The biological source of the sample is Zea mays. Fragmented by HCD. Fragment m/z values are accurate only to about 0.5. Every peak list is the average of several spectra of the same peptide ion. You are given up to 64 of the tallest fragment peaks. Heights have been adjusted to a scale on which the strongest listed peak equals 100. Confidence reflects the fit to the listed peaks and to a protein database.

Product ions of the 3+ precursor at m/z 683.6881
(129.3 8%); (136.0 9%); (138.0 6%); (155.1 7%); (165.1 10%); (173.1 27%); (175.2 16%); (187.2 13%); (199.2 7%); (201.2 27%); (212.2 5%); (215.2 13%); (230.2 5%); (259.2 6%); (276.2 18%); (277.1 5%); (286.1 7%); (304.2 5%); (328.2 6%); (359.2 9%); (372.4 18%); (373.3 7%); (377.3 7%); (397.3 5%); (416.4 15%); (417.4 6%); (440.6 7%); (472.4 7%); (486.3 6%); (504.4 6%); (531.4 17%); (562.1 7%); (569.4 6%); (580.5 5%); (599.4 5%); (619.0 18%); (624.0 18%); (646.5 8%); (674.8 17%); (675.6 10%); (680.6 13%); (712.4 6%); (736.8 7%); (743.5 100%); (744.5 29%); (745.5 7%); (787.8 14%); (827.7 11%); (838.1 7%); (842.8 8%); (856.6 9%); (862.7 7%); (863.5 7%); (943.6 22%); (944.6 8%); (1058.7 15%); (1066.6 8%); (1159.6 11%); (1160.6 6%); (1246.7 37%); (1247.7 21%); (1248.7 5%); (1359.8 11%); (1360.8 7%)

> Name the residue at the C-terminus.
R (arginine).

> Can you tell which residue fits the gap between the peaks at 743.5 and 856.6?
The spacing of 113.1 matches leucine or isoleucine (L/I), whose residue mass is 113.1.

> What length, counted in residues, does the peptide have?
Its length is 18 residues.

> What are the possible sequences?
AEFQTLISTDSLPDDLKR
Probability: 99%

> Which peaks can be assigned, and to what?
175.2 -> y1 +R | 416.4 -> y3 +LK | 531.4 -> y4 +D | 646.5 -> y5 +D | 743.5 -> y6 +P | 372.4 -> y6++ | 856.6 -> y7 +L | 943.6 -> y8 +S | 472.4 -> y8++ | 1058.7 -> y9 +D | 1159.6 -> y10 +T | 580.5 -> y10++ | 1246.7 -> y11 +S | 624.0 -> y11++ | 1359.8 -> y12 +I | 680.6 -> y12++ | 787.8 -> y14++ +TL | 201.2 -> b2 +AE | 173.1 -> a2 | 417.4 -> y3 iso1 | 744.5 -> y6 iso1 | 944.6 -> y8 iso1 | 1160.6 -> y10 iso1 | 1247.7 -> y11 iso1 | 1360.8 -> y12 iso1

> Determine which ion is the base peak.
Ion y6 is the peak at m/z 743.5: the last 6 residues (PDDLKR), charge 1+.

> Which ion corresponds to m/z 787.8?
Identity of m/z 787.8: y14++ - the last 14 residues (TLISTDSLPDDLKR), charge 2+.

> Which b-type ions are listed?
b2.